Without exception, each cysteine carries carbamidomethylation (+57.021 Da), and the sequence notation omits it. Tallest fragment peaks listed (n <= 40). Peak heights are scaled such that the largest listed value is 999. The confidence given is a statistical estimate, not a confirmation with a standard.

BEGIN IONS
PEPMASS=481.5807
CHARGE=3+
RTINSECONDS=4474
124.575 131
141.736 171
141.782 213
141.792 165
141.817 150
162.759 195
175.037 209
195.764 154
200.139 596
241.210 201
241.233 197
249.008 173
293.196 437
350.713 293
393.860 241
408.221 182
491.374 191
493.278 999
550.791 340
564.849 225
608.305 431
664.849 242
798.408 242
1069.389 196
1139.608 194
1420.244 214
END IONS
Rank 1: NLDDGIDDER[+6.0201]LR[+6.0201] 99%
Modified residues: a heavy SILAC label on R10 and a heavy SILAC label on R12 | Calculated monoisotopic mass: 1441.7200 Da | Explained intensity: 54% | Bonds covered: 7 of 11 | Observed mass: 1441.720 Da | Order not shown by the fragments: G5-I6, E9-R12
Identified fragments: 200.139 [a2], 293.196 [y4++], 350.713 [y5++], 408.221 [y6++], 493.278 [y8++], 550.791 [y9++], 608.305 [y10++], 664.849 [y11++], 798.408 [y6-NH3]

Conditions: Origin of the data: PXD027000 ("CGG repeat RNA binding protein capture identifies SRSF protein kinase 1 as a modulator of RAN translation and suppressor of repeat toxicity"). The sample was obtained from Homo sapiens. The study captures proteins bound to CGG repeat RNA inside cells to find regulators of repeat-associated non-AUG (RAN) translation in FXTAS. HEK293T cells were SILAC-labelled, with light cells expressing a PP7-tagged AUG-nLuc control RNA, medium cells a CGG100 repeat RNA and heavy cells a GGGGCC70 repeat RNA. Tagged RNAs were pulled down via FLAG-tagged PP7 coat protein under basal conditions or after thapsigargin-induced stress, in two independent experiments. The sample: strain: HEK293T; material: cells; extract: FLAG pull-down of PP7-tagged RNA. Proteolytic enzyme: trypsin. The mass spectrometer used was Orbitrap Fusion, with HCD as the fragmentation method.